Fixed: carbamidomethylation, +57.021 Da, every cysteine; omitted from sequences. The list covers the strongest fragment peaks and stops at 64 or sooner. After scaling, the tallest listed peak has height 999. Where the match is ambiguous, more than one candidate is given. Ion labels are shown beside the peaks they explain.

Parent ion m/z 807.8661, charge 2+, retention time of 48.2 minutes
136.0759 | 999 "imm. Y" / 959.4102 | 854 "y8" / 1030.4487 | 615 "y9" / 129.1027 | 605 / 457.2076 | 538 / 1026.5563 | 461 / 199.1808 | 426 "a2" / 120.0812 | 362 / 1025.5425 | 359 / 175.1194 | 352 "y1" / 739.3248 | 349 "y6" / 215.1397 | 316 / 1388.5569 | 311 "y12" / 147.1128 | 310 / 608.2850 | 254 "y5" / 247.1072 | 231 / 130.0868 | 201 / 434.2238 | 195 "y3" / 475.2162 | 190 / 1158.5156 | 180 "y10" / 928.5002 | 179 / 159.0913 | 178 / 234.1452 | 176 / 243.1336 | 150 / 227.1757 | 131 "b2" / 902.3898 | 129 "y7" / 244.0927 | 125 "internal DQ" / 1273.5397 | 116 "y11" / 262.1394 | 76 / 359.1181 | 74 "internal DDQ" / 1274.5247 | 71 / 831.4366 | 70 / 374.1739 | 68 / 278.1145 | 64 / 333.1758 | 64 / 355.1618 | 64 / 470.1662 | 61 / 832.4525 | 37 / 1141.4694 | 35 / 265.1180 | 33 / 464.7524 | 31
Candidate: ILDDQAGYMSSCVR, 0.99
Modifications: only the fixed ones | Chemical formula: C66H107N19O24S2 | Monoisotopic mass: 1613.7178 Da | Share of listed intensity explained: 51% | Backbone bonds with an ion: 10 of 13 | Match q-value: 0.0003 | Precursor neutral mass: 1613.718 Da

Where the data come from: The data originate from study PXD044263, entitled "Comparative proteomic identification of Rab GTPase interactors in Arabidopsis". Taxon: Arabidopsis thaliana. The sample: strain: Col-0; material: roots; treatment: naphthyl acetic acid; dose: 5 µM; time: 3 days after treatment (17 days growth); medium: 0.3x Murashige and Skoog, 1% sucrose, liquid; extract: anti-GFP co-immunoprecipitation of crosslinked microsomes. The peptides come from proteins digested with trypsin. The spectra were recorded on Q Exactive.